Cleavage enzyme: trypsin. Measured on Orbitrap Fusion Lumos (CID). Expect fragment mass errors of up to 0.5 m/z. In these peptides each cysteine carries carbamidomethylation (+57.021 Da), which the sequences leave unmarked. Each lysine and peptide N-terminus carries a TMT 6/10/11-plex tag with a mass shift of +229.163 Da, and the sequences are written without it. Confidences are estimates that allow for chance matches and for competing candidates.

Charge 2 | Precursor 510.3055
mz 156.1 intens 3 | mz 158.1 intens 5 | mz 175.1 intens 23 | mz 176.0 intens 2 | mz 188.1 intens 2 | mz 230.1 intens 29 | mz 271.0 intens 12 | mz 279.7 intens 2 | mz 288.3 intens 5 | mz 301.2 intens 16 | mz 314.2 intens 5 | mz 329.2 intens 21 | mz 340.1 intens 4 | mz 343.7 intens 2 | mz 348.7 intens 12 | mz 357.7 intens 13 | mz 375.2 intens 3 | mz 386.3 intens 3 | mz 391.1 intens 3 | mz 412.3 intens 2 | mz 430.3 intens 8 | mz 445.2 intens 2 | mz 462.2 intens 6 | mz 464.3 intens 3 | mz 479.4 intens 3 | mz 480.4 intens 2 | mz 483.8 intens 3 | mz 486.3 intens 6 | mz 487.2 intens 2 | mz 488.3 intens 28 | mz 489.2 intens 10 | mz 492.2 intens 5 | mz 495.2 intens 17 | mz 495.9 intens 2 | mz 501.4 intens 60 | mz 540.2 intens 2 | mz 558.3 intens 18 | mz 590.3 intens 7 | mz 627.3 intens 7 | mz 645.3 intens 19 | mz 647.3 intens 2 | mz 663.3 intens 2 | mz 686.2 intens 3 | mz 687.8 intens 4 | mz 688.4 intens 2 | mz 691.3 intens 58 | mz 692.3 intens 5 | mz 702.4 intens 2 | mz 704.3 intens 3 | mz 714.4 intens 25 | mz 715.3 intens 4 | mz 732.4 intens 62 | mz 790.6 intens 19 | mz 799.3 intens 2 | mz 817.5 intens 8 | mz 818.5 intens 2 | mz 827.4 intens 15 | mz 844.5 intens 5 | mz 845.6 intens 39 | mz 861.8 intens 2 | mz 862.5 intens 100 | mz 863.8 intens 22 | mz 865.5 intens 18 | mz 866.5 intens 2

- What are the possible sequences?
  VTQSSIR [confident, 99%]

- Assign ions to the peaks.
  * 158.1 = y1-NH3
* 175.1 = y1
* 288.3 = y2
* 301.2 = a1
* 329.2 = b1
* 375.2 = y3
* 412.3 = b2-H2O
* 430.3 = b2
* 445.2 = y4-NH3
* 462.2 = y4
* 501.4 = p-H2O++
* 540.2 = b3-H2O
* 558.3 = b3
* 590.3 = y5
* 627.3 = b4-H2O
* 645.3 = b4
* 691.3 = y6
* 692.3 = y6 M+1
* 704.3 = a5
* 714.4 = b5-H2O
* 732.4 = b5
* 827.4 = b6-H2O
* 845.6 = b6

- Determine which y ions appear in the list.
  y1, y2, y3, y4, y5 and y6.

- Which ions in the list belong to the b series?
  b1, b2, b3, b4, b5 and b6.

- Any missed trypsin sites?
  It has none.